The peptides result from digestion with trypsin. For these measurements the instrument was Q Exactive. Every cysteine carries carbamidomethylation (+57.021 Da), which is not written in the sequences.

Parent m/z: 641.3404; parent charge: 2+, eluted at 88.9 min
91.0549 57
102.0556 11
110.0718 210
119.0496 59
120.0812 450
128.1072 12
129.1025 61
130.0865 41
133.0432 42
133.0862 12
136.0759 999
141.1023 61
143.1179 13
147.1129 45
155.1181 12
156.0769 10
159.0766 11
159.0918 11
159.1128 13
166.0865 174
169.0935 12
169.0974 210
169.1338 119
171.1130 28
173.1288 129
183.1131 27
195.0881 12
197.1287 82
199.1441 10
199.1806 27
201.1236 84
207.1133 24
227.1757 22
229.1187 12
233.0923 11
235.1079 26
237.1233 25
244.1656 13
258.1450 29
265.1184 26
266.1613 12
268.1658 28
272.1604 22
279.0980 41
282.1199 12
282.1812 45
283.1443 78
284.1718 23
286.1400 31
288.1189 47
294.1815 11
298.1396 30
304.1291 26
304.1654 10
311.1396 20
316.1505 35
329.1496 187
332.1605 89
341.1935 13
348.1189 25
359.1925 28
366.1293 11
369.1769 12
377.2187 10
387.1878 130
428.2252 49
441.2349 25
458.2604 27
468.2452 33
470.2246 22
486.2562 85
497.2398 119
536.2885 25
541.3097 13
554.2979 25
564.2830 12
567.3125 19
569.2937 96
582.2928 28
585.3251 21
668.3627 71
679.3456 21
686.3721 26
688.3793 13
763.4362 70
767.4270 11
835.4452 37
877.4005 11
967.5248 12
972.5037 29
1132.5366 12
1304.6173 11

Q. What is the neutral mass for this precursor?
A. 1280.666 Da, the result of (m/z minus 1.00728) times 2.

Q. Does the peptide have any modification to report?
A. No, none.

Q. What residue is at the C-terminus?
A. Phenylalanine [F].

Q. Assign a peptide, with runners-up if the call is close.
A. VTDAVVTVPAYF
Match confidence: 99%

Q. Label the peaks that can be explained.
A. Imm-F at 120.0812, Imm-Y at 136.0759, internal PA-CO at 141.1023, internal AV-CO at 143.1179, y1 at 166.0865, internal PA at 169.0974, internal VP-CO at 169.1338, internal AV at 171.1130, a2 at 173.1288, b2-H2O at 183.1131, internal VP at 197.1287, internal VV at 199.1441, b2 at 201.1236, internal AY-CO at 207.1133, internal AY at 235.1079, internal VPA at 268.1658, internal DAV at 286.1400, internal TDA at 288.1189, b3-H2O at 298.1396, y2-H2O at 311.1396, b3 at 316.1505, y2 at 329.1496, internal PAY at 332.1605, a4 at 359.1925, b4-H2O at 369.1769, b4 at 387.1878, a5 at 458.2604, b5-H2O at 468.2452, b5 at 486.2562, y4 at 497.2398, b6-H2O at 567.3125, b6 at 585.3251, b7-H2O at 668.3627, y6-H2O at 679.3456, b7 at 686.3721, b8-H2O at 767.4270

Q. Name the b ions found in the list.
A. b2, b3, b4, b5, b6 and b7.

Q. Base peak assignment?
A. The annotation at m/z 136.0759 is Imm-Y, which stands for the immonium ion of tyrosine.